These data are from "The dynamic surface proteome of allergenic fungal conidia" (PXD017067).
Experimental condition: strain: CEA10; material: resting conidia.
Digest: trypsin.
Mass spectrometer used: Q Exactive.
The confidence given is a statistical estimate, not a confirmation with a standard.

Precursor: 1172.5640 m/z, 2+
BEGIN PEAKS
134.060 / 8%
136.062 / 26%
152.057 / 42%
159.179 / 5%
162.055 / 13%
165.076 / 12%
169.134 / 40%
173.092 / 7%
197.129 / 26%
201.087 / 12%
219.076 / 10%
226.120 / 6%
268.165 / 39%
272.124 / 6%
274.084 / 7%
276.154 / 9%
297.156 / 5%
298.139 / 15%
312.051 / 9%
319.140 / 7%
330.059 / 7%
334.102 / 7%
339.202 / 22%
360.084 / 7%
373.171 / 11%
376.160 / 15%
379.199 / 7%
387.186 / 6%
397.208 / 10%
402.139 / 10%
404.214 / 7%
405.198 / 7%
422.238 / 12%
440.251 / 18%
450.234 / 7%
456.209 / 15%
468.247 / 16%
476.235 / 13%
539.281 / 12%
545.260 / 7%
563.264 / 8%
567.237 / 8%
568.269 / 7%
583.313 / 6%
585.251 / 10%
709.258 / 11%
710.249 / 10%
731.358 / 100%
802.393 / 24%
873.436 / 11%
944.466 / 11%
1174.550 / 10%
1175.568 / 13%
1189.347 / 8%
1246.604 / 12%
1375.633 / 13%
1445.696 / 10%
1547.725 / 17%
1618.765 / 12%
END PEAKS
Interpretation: AEPVAATSATAEATEAAAPASAEEK
Estimated confidence: near certain, 99%
Chemical formula: C97H158N26O41
Calculated monoisotopic mass: 2343.1078 Da
Precursor error: +2.4 ppm
Intensity explained: 50%
Bonds covered: 14 of 24
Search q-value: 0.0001
From protein: Conserved lysine-rich protein, putative (AFUA_4G12450, Q4WQD6)
Precursor neutral mass: 2343.113 Da
Cleavage: one end was not made by the enzyme
Order not fixed by the main ion series: A1-E2, T7-A13, T14-E15, P19-A20, E24-K25
Peak labels: y2 at 276.154, y3 at 405.198, y4 at 476.235, y5 at 563.264, y7 at 731.358, y8 at 802.393, y9 at 873.436, y10 at 944.466, y12 at 1174.550, b2 at 201.087, b3 at 298.139, b4 at 397.208, b5 at 468.247, b6 at 539.281, y3-18 at 387.186, y5-18 at 545.260, b4-18 at 379.199, b5-18 at 450.234, a2 at 173.092, a5 at 440.251, internal PVA at 268.165, internal AEA at 272.124, internal PVAA at 339.202, internal ATAE at 373.171, internal PASAE at 456.209, internal PASAEE at 585.251